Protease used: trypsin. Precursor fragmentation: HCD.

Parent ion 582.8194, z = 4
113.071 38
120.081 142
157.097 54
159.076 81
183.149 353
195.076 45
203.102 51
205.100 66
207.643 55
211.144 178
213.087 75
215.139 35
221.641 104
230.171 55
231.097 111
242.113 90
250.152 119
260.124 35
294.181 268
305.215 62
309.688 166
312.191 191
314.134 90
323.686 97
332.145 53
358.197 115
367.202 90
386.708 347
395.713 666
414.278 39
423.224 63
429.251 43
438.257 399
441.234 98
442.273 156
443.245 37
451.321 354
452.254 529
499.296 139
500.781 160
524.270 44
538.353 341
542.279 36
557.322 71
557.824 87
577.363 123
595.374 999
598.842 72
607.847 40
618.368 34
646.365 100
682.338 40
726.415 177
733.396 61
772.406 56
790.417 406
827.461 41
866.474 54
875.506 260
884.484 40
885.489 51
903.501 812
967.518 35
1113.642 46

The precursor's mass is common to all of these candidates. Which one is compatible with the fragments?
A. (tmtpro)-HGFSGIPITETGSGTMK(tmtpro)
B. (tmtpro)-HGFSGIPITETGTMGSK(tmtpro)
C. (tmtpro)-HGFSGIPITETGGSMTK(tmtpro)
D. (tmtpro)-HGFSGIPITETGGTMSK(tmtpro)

It's B: (tmtpro)-HGFSGIPITETGTMGSK(tmtpro).

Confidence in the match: near certain
Fragment annotation:
120.081,Imm-F
159.076,int. TG
183.149,int. IP-CO
203.102,int. TE-CO
211.144,int. IP
213.087,int. TE-H2O
215.139,int. IT
221.641,b1++
231.097,int. TE
242.113,int. TGT-H2O
250.152,b2++
260.124,int. TGT
294.181,int. PIT-H2O
305.215,cleaved tag
312.191,int. PIT
314.134,int. TET-H2O
323.686,b3++
332.145,int. TET
358.197,b4-H2O++
367.202,b4++
386.708,b5-H2O++
395.713,b5++
414.278,a1
441.234,int. PITE
442.273,b1
443.245,b6-H2O++
451.321,y1
452.254,b6++
499.296,b2
500.781,b7++
538.353,y2
542.279,int. PITET
557.322,b8++
557.824,b8++ isotope
577.363,y3-H2O
595.374,y3
598.842,b9-H2O++
607.847,b9++
618.368,a3
646.365,b3
726.415,y4
733.396,b4
772.406,b5-H2O
790.417,b5
827.461,y5
866.474,y6-H2O
875.506,a6
884.484,y6
885.489,b6-H2O
903.501,b6
967.518,y7-H2O
1113.642,b8